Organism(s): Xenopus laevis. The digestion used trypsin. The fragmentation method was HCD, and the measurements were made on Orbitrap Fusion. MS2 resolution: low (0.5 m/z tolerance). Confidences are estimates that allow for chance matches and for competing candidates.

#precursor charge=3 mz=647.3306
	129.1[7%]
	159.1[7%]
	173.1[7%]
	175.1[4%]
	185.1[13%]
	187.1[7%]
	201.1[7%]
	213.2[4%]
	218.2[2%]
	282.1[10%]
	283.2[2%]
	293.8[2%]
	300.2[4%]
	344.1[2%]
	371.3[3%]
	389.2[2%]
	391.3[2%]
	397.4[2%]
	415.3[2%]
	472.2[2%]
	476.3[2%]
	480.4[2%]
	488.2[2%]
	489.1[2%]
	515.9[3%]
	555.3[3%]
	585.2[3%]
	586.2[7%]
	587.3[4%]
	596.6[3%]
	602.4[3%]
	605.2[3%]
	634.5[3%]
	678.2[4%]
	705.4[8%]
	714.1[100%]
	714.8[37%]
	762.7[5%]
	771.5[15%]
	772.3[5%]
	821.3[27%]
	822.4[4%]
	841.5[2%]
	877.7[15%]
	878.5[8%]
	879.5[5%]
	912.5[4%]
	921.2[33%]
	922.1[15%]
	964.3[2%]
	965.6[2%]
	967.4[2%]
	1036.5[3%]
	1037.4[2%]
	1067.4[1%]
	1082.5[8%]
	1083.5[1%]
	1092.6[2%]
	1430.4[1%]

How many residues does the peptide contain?
Its length is 16 residues.

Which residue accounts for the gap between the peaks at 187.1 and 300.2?
A residue mass of 113.1, that of leucine or isoleucine (L/I), matches the observed gap of 113.1.

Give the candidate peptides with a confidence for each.
- VSLVDPHRASEYPQWR (99%)

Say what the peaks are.
- 175.1: y1
- 187.1: b2
- 282.1: b3-H2O
- 293.8: y4++
- 300.2: b3
- 371.3: a4
- 472.2: y3-NH3
- 586.2: y4
- 714.1: y11++
- 771.5: y12++
- 821.3: y13++
- 877.7: y14++
- 921.2: y15++
- 1036.5: y8
- 1037.4: y8 13C

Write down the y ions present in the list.
y1, y4, y8, y11, y12, y13, y14 and y15.

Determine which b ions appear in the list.
b2 and b3.

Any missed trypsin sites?
1 left uncut: after R8.

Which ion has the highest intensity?
The ion at m/z 714.1 is y11++, corresponding to the last 11 residues (PHRASEYPQWR), charge 2+.